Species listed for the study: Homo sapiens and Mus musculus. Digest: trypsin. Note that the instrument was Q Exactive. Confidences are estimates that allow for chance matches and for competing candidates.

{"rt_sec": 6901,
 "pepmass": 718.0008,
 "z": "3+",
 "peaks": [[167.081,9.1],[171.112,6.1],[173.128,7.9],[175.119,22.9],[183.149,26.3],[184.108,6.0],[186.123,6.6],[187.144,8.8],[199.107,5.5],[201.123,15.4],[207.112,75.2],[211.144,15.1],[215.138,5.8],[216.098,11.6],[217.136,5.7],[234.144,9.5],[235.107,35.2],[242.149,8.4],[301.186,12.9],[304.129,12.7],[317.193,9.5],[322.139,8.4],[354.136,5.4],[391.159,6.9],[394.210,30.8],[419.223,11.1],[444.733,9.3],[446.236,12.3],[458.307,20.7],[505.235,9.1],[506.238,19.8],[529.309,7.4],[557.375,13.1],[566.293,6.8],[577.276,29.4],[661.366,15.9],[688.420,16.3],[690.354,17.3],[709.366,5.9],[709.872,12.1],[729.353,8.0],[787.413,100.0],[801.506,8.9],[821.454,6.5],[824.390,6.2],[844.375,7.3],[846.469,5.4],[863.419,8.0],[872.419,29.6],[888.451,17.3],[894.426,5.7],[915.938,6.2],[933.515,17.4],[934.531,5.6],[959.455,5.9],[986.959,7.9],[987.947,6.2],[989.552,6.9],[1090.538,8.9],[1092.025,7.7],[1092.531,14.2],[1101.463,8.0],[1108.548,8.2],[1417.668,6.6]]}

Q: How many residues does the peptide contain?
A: Residue count: 20.

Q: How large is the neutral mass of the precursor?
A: Computed: 2150.981 Da. Method: (m/z − 1.00728) × 3.

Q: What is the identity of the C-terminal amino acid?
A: Residue: arginine (R).

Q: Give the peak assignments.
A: y1 (175.119); b3 (216.098); internal GYT-H2O (304.129); y3 (317.193); internal GYT (322.139); y7^2+ (394.210); y8^2+ (444.733); y4 (446.236); y5 (577.276); y6 (690.354); y7 (787.413); y10-H2O (1090.538); b11 (1101.463); y10 (1108.548)

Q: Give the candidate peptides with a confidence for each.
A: GASLEEVNDEGYTPLMEAAR
Confidence: 99%

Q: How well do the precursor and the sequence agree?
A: Using the theoretical m/z of 718.0003, one obtains an error of +0.7 ppm.

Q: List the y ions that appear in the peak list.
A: y1, y3, y4, y5, y6, y7, y8 and y10.

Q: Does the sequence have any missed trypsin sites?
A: None present.